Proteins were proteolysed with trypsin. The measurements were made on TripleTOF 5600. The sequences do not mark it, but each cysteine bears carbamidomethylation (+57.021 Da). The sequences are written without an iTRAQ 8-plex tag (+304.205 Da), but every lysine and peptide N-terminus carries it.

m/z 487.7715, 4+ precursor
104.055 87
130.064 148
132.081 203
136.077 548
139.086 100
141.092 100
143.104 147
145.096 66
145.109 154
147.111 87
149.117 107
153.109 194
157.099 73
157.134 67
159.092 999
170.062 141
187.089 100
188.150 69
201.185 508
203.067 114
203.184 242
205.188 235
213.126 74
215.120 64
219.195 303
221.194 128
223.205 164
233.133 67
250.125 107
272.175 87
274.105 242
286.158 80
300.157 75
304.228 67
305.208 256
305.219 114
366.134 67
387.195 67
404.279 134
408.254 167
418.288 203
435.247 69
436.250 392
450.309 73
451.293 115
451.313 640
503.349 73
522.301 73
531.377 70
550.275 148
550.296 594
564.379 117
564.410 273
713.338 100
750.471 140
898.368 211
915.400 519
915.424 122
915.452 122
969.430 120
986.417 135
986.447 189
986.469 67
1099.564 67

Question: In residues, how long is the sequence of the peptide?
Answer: Number of residues: 11.

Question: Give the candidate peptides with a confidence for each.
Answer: MNYSDAIVWLK
Estimated confidence: very high, 99%

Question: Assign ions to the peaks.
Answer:
y1	451.31
y2	564.41
y3	750.47
b1	436.25
b2	550.30
b5	915.42
b6	986.45
b5-NH3	898.37
b6-NH3	969.43
a1	408.25
a2	522.30
imm M	104.06
imm Y	136.08
imm W	159.09
intact tag	305.21

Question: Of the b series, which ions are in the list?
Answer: b1, b2, b5 and b6.

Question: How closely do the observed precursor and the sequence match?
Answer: From the calculated m/z, 487.7760, an error of -9.2 ppm follows.